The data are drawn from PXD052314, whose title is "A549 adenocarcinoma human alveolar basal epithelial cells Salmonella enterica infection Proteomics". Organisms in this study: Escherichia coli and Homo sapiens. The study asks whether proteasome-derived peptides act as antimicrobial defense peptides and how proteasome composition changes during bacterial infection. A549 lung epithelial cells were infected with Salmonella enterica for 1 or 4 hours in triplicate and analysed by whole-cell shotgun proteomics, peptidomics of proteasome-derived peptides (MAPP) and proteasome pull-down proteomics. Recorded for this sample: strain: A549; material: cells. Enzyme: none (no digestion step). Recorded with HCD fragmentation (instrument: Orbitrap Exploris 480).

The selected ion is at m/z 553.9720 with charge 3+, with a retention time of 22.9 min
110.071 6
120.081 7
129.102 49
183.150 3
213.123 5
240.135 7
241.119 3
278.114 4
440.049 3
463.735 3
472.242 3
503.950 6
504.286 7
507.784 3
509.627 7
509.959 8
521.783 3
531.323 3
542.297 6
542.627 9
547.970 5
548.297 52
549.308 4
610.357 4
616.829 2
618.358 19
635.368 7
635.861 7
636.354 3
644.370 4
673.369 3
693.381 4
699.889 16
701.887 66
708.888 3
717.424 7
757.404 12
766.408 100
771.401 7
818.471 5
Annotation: {"240.135": "b2-H2O", "241.119": "b2-NH3", "463.735": "b8-NH3^2+", "472.242": "b8^2+", "521.783": "b9^2+", "531.323": "y4", "547.970": "parent-H2O^3+", "548.297": "parent-NH3^3+", "616.829": "y10^2+", "618.358": "y5", "673.369": "y11^2+", "693.381": "y12-NH3^2+", "699.889": "b12^2+", "701.887": "y12^2+", "717.424": "y6", "757.404": "y13-H2O^2+", "766.408": "y13^2+", "818.471": "y7"}
Putative peptide: KEGIREETVSLRKD (0.99)
Mods: none | Formula: C69H122N22O25 | Calculated monoisotopic mass: 1658.8951 Da | Precursor error: -0.6 ppm | Bond coverage: 9 of 13 | Protein's organism: Homo sapiens | Precursor neutral mass: 1658.894 Da | Stretches of unproven order: R5-E7, L11-R12, K13-D14